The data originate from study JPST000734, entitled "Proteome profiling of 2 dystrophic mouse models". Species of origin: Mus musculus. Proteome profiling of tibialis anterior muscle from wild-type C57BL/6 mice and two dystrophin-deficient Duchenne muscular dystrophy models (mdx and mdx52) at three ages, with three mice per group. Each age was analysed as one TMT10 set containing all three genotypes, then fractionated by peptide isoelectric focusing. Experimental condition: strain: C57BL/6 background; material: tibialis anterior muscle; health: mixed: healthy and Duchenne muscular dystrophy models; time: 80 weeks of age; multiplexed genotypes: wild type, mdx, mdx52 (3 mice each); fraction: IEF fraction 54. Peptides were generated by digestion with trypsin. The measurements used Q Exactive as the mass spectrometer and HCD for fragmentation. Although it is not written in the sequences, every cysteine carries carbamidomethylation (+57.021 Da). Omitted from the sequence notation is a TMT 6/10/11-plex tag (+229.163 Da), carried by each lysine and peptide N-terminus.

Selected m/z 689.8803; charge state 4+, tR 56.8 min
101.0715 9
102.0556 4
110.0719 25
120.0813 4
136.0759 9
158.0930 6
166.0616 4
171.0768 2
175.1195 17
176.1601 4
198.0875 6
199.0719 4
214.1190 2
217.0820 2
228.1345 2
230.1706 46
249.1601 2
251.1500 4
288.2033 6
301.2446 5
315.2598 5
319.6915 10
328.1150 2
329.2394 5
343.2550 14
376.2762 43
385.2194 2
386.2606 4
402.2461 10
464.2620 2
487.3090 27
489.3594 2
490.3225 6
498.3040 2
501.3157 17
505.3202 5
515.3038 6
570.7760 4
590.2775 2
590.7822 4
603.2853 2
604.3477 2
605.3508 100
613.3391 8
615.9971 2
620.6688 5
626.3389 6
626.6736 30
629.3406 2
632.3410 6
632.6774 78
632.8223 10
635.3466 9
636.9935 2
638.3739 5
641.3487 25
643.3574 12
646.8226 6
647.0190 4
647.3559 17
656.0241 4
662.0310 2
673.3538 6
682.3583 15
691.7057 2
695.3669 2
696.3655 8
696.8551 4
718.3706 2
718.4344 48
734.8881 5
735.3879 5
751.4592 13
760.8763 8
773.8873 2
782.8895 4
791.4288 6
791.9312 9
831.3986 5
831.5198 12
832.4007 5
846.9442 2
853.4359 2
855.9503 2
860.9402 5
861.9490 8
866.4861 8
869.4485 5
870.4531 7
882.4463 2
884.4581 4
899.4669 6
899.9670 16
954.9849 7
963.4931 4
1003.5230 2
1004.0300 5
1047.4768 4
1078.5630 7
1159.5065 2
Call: LFDLIQSELYARPDDIHVNIR, probability 99%
Modified residues: only the fixed ones; Molecular formula: C122[13C]4H199N32[15N]O36; Monoisotopic mass: 2755.4860 Da; Precursor error: +2.2 ppm; Bonds covered: 17 of 20; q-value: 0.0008; Source protein: E3 SUMO-protein ligase RanBP2 (Ranbp2, Q9ERU9); Residues: 150-170; Precursor neutral mass: 2755.492 Da; Order not fixed by the main ion series: Y10-R12, P13-D14
Peak annotations:
- imm Q, 101.0715
- imm E, 102.0556
- imm H, 110.0719
- imm F, 120.0813
- imm Y, 136.0759
- y1-NH3, 158.0930
- y1, 175.1195
- intact tag, 230.1706
- y2, 288.2033
- a1, 315.2598
- y5^2, 319.6915
- internal-PDD, 328.1150
- b1, 343.2550
- y3-NH3, 385.2194
- y3, 402.2461
- internal-IHVN, 464.2620
- b2, 490.3225
- y4, 501.3157
- b3, 605.3508
- y5, 638.3739
- b4, 718.4344
- y12^2, 734.8881
- y12^2 isotope, 735.3879
- y6, 751.4592
- y13^2, 791.4288
- y13^2 isotope, 791.9312
- b5, 831.5198
- y14-H2O^2, 846.9442
- y14^2, 855.9503
- y7, 866.4861
- y15^2, 899.4669
- y16-NH3^2, 954.9849
- y16^2, 963.4931
- b15^2, 1003.5230
- b15^2 isotope, 1004.0300
- y9, 1078.5630